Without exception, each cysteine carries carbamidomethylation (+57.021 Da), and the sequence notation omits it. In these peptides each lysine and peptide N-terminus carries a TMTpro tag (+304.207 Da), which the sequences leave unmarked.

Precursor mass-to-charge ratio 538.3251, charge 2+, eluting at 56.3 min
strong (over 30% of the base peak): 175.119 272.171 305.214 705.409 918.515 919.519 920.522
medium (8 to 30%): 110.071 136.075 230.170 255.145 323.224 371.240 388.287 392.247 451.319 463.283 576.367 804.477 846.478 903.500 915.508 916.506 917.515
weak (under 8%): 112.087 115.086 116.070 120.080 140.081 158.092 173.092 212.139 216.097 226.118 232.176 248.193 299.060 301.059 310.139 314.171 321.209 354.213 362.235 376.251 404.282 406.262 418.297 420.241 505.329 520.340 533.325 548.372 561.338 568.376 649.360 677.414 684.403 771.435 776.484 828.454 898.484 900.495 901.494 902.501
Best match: SALEVPR [99%]
Modifications: only the fixed ones
Formula: C41[13C]7H83N11[15N]2O14
Matched intensity: 35%
Bond coverage: 6 of 6
Taxon: Mus musculus
Fragment matches: 175.119 is y1, 272.171 is y2, 371.240 is y3, 684.403 is y6, 392.247 is b1, 463.283 is b2, 576.367 is b3, 705.409 is b4, 804.477 is b5, 158.092 is y1-NH3, 255.145 is y2-NH3, 354.213 is y3-NH3, 548.372 is a3, 677.414 is a4, 776.484 is a5, 314.171 is int(ALE), 112.087 is Imm-R-NH3, 305.214 is cleaved tag

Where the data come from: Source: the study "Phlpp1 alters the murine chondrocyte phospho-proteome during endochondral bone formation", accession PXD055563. Organism of origin: Mus musculus. The proteins underwent trypsin digestion. The instrument used was Orbitrap Fusion Lumos.